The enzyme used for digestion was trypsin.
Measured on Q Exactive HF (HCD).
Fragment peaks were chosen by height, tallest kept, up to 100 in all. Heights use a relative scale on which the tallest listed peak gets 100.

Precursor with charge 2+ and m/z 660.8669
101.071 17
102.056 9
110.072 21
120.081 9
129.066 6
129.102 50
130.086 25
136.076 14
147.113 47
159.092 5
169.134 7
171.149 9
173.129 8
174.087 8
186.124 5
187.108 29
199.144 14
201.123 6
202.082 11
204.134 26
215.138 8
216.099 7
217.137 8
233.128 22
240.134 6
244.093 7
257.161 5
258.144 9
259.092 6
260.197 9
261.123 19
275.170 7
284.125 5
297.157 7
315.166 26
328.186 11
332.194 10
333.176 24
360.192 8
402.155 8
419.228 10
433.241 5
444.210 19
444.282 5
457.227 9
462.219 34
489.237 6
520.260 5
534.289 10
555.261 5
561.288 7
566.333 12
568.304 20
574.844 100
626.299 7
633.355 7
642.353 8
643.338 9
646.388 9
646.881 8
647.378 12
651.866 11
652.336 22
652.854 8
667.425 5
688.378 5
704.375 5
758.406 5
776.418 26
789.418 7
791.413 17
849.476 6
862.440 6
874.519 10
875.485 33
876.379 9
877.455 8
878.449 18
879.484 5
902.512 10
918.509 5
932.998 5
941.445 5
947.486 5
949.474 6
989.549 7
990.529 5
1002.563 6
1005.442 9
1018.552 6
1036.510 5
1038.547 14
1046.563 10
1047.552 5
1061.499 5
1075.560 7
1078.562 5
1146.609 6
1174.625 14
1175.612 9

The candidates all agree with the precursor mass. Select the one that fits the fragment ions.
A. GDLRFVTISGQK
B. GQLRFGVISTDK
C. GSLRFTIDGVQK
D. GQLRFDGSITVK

Pick A, GDLRFVTISGQK. Match counts for b and y ions: 13 for A, 2 for B, 6 for C and 3 for D.

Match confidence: very strong, 99%
Annotation: {"574.844": "y(10)++", "129.102": "y(1)-H2O", "147.113": "y(1)", "315.166": "y(3)-NH3", "130.086": "y(1)-NH3", "101.071": "immonium Q", "1174.625": "b(11)", "566.333": "y(10)-NH3++", "651.866": "p-H2O++", "419.228": "y(4)", "874.519": "a(8)", "332.194": "y(3)", "902.512": "b(8)", "1046.563": "b(10)", "258.144": "a(3)", "120.081": "immonium F", "989.549": "b(9)", "633.355": "y(6)", "789.418": "b(7)", "275.170": "y(2)", "257.161": "y(2)-H2O", "688.378": "b(6)", "879.484": "y(8)"}